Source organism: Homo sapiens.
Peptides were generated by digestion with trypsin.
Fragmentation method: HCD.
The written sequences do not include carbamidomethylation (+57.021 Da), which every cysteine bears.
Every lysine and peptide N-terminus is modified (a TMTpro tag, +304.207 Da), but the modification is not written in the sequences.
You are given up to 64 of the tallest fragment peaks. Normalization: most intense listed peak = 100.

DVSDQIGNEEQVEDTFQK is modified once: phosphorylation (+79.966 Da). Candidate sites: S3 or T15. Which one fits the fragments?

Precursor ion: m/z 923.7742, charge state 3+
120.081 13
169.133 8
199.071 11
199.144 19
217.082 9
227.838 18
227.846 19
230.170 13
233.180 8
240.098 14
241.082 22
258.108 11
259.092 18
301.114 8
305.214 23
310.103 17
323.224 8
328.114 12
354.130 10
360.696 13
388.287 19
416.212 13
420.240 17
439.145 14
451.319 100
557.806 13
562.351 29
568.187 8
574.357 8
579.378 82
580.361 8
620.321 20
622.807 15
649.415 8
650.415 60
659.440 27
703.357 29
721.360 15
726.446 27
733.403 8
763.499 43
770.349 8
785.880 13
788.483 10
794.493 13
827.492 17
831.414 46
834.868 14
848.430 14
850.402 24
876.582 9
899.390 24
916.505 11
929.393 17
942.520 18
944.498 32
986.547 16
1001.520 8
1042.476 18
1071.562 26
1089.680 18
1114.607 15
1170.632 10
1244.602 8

The site is S3: DVS[+79.9663]DQIGNEEQVEDTFQK. The fragment evidence, y5 at 942.520, b6 at 1042.476 and y6 at 1071.562, agrees with S3 but not with T15.

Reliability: secure, 99%
Fragment matches: 451.32 [y1]; 579.38 [y2]; 726.45 [y3]; 827.49 [y4]; 942.52 [y5]; 1071.56 [y6]; 1170.63 [y7]; 420.24 [b1]; 929.39 [b5]; 1042.48 [b6]; 562.35 [y2-17]; 703.36 [b4-98]; 831.41 [b5-98]; 944.50 [b6-98]; 1001.52 [b7-98]; 1244.60 [b9-98]; 199.07 [DT-18 internal]; 217.08 [DT internal]; 240.10 [EQ-18 internal]; 241.08 [EE-18 internal]; 258.11 [EQ internal]; 259.09 [EE internal]; 301.11 [GNE internal]; 120.08 [imm F]; 305.21 [cleaved tag]